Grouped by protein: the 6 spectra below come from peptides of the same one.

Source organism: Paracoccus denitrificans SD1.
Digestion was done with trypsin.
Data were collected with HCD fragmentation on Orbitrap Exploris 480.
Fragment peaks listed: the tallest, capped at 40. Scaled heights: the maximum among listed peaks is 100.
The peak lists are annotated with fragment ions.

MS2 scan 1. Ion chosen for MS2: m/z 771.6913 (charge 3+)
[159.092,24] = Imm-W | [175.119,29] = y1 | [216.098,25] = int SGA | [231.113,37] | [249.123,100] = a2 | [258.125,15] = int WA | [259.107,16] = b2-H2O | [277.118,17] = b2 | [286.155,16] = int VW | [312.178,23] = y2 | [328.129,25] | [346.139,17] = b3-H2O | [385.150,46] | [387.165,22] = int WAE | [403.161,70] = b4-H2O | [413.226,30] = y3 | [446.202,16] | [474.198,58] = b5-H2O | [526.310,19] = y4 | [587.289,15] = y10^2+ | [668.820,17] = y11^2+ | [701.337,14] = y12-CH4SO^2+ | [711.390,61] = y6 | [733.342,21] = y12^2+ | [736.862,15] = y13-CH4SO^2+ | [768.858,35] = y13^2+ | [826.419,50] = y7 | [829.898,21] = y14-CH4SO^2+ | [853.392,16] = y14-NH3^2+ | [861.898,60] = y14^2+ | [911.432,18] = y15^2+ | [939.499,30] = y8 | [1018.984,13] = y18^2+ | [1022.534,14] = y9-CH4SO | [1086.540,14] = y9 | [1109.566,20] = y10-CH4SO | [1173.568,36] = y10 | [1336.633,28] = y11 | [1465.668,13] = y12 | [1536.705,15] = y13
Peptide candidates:
1. EFSGAVWAEYSM(+15.99)LDGQLTHR [0.99]

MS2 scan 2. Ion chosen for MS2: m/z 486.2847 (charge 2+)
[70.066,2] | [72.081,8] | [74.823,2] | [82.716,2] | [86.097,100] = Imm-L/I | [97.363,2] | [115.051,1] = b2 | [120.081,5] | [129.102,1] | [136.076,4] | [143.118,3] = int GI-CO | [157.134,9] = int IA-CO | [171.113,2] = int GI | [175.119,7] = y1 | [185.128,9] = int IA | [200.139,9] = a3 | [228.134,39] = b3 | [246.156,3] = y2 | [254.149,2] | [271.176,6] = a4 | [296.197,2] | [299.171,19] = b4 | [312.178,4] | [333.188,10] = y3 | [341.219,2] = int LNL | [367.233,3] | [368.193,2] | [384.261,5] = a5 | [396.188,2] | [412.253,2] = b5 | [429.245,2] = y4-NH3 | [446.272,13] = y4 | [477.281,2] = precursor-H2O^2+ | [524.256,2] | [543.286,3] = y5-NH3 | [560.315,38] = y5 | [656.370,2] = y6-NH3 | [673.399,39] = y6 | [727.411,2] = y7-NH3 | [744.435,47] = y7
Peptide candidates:
1. GGIALNLSAR [0.99]

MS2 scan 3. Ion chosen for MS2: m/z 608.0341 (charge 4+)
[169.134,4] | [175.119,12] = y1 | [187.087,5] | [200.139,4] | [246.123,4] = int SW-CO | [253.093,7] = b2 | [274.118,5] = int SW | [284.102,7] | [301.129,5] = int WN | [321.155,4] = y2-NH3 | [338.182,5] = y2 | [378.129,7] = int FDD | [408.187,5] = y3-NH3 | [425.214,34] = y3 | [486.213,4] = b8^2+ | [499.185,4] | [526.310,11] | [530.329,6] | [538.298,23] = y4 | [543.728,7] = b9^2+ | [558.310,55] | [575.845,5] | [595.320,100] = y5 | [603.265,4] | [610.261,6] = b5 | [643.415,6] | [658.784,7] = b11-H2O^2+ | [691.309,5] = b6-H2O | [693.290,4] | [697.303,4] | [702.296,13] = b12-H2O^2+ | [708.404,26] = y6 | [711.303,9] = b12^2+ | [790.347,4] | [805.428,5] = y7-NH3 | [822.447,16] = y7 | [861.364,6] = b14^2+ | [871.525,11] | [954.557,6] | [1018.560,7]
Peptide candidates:
1. HDDNKVFDDFTSWNLGLSYR [0.99]

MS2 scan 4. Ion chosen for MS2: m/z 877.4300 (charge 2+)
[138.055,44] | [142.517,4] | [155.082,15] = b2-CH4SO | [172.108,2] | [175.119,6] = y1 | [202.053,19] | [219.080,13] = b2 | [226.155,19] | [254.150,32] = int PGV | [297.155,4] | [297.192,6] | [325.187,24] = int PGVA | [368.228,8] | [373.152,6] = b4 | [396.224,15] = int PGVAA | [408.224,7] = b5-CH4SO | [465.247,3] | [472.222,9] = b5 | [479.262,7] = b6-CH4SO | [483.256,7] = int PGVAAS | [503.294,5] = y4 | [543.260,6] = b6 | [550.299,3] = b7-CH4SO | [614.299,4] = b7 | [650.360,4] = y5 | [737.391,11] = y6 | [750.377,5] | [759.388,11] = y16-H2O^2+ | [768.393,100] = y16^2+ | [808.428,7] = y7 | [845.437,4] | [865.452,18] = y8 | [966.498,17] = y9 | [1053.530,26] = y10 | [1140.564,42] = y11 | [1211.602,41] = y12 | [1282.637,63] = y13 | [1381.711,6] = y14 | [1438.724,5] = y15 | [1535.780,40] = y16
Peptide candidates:
1. AM(+15.99)PGVAASSTGASFTQVR [0.99]

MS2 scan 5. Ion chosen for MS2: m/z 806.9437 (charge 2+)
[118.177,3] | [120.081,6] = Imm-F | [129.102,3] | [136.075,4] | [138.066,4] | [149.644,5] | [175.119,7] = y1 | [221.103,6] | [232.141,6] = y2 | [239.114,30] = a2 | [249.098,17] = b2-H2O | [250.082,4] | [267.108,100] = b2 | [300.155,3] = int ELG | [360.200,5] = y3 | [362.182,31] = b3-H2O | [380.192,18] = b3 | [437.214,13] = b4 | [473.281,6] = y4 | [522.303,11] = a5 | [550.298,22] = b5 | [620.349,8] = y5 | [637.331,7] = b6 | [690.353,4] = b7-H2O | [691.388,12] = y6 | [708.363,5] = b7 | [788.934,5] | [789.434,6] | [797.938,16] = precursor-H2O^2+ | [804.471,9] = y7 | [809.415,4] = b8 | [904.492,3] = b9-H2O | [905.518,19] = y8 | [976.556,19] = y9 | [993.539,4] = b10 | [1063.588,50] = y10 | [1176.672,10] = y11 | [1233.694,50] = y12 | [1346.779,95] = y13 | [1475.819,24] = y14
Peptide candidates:
1. HELGLSATLAFLQGR [0.99]

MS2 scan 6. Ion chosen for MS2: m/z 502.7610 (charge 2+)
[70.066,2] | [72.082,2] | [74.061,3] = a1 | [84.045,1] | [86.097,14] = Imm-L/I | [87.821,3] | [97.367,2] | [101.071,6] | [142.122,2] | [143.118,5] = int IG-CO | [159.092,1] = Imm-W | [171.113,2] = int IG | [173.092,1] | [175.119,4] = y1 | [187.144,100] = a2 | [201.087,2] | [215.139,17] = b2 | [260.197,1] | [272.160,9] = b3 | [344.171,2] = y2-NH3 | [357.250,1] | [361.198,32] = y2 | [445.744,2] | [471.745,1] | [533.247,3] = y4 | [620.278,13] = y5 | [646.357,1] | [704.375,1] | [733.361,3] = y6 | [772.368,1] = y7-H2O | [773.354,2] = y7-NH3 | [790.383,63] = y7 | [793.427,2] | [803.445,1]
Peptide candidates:
1. TIGLSGDWR [0.99]

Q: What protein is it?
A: TonB-dependent receptor (Pden_1368, A1B1S5).

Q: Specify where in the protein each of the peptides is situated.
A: AMPGVAASSTGASFTQVR (75-92), GGIALNLSAR (186-195), TIGLSGDWR (216-224), EFSGAVWAEYSMLDGQLTHR (270-289), HDDNKVFDDFTSWNLGLSYR (378-397), HELGLSATLAFLQGR (533-547).

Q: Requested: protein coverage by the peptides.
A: 15%, that is 92 of 627 residues.